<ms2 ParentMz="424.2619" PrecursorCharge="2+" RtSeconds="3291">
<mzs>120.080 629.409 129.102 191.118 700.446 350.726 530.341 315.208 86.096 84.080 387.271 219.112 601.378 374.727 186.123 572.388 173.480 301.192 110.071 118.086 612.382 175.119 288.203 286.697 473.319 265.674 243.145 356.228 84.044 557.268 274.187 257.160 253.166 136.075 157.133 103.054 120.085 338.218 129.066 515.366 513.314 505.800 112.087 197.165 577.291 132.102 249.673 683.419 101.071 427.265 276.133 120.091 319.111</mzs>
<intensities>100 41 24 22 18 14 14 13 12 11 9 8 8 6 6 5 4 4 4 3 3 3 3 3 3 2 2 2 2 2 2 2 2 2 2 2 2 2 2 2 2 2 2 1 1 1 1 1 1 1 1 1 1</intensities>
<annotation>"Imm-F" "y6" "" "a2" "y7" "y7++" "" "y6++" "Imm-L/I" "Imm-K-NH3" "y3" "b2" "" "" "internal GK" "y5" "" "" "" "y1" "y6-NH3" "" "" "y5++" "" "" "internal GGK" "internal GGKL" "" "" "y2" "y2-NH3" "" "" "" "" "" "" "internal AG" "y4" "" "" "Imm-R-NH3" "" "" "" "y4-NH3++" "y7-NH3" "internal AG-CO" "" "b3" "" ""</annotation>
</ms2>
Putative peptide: FAGGKLRV, confident
Modified residues: none | Calculated monoisotopic mass: 846.5076 Da | Intensity explained: 74% | Bonds covered: 7 of 7 | Protein match: Transmembrane emp24 domain-containing protein 4 (TMED4, Q7Z7H5) | Protein positions: 124-131 | Observed mass: 846.509 Da | Residues the ladder does not order: none

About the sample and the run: The sample was prepared from Homo sapiens. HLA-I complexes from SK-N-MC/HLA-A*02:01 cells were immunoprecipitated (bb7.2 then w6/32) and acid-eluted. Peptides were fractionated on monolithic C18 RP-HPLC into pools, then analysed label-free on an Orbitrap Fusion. Sample details: run type: fraction series; strain: SK-N-MC expressing HLA-A*02:01; material: cells; health: Ewing sarcoma; treatment: interferon gamma; dose: 100 IU/mL; time: 24 h; extract: HLA class I peptides (bb7.2 immunoprecipitation); fraction: 2. Digestion protocol: none (no protease). Data were collected with HCD fragmentation on Orbitrap Fusion.